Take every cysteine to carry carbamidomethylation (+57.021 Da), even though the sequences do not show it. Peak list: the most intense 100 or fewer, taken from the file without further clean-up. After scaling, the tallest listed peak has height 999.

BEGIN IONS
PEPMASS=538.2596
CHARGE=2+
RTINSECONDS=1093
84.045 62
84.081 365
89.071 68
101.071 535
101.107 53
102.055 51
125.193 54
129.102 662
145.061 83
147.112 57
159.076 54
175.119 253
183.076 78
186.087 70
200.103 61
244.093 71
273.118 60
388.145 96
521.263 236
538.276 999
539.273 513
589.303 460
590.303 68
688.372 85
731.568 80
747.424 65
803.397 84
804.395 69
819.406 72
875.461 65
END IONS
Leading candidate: SGQDVSQAQR (confidence 99%)
Mods: none | Chemical formula: C41H70N16O18 | Share of listed intensity explained: 34% | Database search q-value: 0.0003 | Measured neutral mass: 1074.505 Da | Order taken from the database: S1-G2, S6-Q9
Fragment matches: 84.045: Q-17 immonium, 101.071: Q immonium, 145.061: b2, 175.119: y1, 273.118: b3, 388.145: b4, 589.303: y5, 590.303: y5 isotope, 688.372: y6, 803.397: y7, 804.395: y7 isotope

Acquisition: Sample species: Homo sapiens. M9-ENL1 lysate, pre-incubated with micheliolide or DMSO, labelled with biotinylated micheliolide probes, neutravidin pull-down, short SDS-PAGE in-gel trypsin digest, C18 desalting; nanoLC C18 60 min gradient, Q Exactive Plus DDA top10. Proteins were subjected to digestion with trypsin. The fragmentation method was HCD, and the measurements were made on Q Exactive Plus.